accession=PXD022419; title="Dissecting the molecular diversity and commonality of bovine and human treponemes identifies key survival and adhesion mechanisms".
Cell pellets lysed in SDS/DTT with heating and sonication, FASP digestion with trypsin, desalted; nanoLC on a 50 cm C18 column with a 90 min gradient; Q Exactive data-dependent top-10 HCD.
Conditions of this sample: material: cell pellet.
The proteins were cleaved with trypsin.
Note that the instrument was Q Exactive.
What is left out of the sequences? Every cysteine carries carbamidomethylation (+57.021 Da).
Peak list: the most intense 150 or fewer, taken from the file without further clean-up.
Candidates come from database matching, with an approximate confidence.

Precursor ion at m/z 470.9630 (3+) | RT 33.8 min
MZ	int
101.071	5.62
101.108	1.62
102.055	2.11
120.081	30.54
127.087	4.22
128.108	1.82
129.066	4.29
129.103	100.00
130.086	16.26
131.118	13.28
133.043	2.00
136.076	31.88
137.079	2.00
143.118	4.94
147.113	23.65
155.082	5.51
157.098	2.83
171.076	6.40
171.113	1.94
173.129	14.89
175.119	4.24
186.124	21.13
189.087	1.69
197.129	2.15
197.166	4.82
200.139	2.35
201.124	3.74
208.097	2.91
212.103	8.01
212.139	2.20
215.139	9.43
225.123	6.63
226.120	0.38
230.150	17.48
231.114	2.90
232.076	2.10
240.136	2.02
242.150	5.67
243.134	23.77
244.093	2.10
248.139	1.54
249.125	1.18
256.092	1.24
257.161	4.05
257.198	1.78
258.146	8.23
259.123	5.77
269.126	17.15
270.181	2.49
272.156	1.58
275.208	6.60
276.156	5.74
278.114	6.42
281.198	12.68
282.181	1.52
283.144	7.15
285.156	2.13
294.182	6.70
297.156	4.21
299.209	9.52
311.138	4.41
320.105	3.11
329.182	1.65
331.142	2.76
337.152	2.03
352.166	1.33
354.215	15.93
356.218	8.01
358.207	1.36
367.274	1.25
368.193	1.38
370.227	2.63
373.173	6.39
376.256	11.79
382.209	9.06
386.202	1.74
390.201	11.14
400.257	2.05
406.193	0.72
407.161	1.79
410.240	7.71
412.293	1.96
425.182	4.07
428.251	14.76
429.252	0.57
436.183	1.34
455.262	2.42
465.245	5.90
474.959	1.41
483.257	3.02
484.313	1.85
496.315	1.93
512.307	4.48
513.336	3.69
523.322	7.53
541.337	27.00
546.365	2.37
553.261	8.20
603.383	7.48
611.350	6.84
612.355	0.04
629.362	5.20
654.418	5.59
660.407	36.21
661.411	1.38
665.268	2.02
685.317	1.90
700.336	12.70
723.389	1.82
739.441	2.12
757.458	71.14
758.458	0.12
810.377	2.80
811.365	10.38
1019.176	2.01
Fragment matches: 101.108 K immonium, 102.055 E immonium, 129.103 y1-H2O+, 130.086 y1-NH3+, 147.113 y1+, 186.124 b2+, 212.103 internal PGG, 257.198 y2-H2O+, 269.126 internal PGGG, 275.208 y2+, 281.198 b3-H2O+, 282.181 b3-NH3+, 285.156 internal GGGI, 299.209 b3+, 329.182 internal GGIT, 356.218 internal IEI, 370.227 y8-H2O++, 376.256 y3+, 382.209 internal PGGGI, 400.257 a4+, 410.240 b4-H2O+, 428.251 b4+, 429.252 b4+ M+1, 483.257 internal PGGGIT, 484.313 internal KIEI, 513.336 a5+, 523.322 b5-H2O+, 541.337 b5+, 546.365 y5+, 603.383 y6+, 654.418 b6+, 660.407 y7+, 661.411 y7+ M+1, 739.441 y8-H2O+, 757.458 y8+, 758.458 y8+ M+1
Leading candidate: GKIEILPGGGITKK 99%
Modified residues: none
Monoisotopic mass: 1409.8606 Da
Bonds covered: 11 of 13
From protein: PF03932 family protein CutC (cutC, A0A0B7GXN4)
Position in protein: 172-185
Stretches of unproven order: G1-K2, G10-I11